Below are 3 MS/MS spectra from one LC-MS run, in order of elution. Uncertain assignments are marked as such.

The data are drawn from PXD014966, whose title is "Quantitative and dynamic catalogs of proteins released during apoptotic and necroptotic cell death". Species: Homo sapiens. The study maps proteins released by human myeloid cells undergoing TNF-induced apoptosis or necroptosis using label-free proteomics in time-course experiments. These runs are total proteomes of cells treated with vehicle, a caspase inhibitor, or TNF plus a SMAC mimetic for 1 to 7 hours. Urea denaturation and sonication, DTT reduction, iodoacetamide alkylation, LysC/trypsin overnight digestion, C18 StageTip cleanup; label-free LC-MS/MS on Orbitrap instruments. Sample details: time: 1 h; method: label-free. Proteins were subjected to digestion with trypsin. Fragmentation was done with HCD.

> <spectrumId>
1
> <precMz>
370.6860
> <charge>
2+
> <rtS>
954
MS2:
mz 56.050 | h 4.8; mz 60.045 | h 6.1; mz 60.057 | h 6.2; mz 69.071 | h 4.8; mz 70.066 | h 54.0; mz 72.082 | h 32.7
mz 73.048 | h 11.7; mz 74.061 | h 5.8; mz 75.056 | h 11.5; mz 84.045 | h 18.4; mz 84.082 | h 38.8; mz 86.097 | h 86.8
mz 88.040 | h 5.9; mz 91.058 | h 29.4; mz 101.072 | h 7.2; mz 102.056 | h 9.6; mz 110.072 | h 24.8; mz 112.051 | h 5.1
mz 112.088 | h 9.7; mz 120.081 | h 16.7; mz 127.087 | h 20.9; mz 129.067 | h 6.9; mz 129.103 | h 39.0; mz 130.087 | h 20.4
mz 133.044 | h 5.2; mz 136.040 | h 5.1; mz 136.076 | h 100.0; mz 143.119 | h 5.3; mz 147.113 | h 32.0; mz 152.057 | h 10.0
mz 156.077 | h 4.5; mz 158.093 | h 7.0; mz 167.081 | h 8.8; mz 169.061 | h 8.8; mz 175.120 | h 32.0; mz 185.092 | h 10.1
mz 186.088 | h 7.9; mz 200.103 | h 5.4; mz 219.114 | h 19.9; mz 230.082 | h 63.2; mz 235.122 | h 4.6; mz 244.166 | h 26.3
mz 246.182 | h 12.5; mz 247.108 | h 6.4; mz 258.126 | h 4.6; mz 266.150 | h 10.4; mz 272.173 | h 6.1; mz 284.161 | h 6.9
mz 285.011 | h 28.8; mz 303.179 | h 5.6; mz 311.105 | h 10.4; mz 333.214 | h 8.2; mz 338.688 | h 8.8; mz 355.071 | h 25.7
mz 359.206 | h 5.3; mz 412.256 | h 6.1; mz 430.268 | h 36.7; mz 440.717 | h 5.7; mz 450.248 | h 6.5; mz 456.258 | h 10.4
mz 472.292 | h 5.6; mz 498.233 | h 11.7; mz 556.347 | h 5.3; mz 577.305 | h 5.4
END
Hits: no reliable match

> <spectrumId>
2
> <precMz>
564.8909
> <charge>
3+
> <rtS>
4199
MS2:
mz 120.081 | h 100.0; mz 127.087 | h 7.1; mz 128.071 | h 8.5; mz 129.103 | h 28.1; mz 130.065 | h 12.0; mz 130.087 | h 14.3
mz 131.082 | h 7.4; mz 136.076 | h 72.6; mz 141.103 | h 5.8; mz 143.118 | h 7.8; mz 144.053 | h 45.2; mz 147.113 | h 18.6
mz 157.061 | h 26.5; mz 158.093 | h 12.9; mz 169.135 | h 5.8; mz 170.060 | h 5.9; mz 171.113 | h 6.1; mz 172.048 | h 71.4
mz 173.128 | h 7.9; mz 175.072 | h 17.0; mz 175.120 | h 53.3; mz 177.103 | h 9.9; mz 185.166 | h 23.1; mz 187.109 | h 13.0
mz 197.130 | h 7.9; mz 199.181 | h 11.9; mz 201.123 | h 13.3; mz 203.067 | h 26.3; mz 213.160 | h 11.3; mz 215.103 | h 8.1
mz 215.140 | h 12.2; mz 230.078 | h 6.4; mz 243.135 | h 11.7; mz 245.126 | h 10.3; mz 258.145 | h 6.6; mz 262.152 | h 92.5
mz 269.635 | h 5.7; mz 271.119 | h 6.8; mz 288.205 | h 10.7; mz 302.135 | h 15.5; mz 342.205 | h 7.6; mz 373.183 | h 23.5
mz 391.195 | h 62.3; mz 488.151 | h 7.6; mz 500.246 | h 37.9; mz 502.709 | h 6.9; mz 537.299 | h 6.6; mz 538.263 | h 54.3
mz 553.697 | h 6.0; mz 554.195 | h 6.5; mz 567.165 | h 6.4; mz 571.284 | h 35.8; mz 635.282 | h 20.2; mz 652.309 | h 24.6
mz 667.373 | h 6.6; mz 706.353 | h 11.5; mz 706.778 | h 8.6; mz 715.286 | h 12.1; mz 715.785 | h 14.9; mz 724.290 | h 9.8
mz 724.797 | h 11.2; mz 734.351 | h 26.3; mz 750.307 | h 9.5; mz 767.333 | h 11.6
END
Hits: not identified

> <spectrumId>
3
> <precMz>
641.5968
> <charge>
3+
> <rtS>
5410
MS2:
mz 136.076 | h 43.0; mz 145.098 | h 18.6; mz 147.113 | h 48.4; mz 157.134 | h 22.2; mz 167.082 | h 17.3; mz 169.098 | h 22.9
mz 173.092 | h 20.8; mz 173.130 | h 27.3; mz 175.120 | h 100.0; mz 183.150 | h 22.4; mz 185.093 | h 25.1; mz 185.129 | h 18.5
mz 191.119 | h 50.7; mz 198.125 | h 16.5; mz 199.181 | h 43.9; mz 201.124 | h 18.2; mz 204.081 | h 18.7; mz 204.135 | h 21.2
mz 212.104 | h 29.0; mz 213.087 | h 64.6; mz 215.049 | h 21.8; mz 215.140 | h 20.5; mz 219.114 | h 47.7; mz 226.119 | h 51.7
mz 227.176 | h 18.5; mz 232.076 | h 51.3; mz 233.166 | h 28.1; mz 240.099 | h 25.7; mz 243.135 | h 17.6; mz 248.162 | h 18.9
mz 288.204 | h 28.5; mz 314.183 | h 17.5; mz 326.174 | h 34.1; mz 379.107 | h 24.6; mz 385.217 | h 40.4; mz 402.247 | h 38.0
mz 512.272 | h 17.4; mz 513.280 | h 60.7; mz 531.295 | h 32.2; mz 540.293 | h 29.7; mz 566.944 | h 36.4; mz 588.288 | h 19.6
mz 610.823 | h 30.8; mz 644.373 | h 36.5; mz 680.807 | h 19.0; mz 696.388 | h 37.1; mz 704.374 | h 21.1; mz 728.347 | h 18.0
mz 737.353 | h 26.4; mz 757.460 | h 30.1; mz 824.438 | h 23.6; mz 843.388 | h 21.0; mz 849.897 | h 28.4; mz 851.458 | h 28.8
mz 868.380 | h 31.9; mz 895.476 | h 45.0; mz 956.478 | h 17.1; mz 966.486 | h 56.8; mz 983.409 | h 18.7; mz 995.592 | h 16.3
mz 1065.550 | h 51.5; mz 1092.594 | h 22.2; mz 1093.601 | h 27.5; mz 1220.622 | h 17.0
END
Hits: none found